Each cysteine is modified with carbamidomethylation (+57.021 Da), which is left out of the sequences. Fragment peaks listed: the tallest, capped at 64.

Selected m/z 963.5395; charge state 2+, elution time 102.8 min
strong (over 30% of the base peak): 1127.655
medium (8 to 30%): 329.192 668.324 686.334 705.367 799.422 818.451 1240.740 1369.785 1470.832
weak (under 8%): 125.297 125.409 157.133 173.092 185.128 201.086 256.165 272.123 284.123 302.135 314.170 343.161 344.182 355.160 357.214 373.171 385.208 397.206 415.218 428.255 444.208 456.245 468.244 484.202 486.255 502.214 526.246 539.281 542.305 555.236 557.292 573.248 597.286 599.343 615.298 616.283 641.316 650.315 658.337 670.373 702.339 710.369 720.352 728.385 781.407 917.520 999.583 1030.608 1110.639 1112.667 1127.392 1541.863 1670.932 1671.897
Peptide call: AIAEATELPIVLYNVPGR
Confidence in the match: confident, 99%
Mods: none
Chemical formula: C88H144N22O26
Calculated mass: 1925.0622 Da
Error: +1.2 ppm
Cleavages seen: 13 of 17
Observed mass: 1925.064 Da
Order not fixed by the main ion series: A1-I2, N14-V15, P16-R18
Fragment annotation: 157.133: a2+; 173.092: AT internal; 185.128: b2+; 201.086: AE internal; 256.165: b3+; 272.123: AEA internal; 284.123: EAT-H2O internal; 302.135: EAT internal; 314.170: IAE internal; 329.192: y3+; 344.182: TEL internal; 357.214: a4+; 373.171: AEAT internal; 385.208: b4+; 415.218: ATEL internal; 456.245: b5+; 539.281: b6-H2O+; 542.305: y5+; 557.292: b6+; 658.337: a7+; 668.324: b7-H2O+; 686.334: b7+; 705.367: y6+; 781.407: b8-H2O+; 799.422: b8+; 818.451: y7+; 917.520: y8+; 1030.608: y9+; 1110.639: y10-NH3+; 1127.655: y10+; 1240.740: y11+; 1369.785: y12+; 1470.832: y13+; 1541.863: y14+

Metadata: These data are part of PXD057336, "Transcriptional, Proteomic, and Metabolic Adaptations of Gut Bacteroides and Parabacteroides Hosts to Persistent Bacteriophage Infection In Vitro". Enzymatic digestion was performed using trypsin. The instrument was Orbitrap Exploris 480, and the fragmentation method was HCD.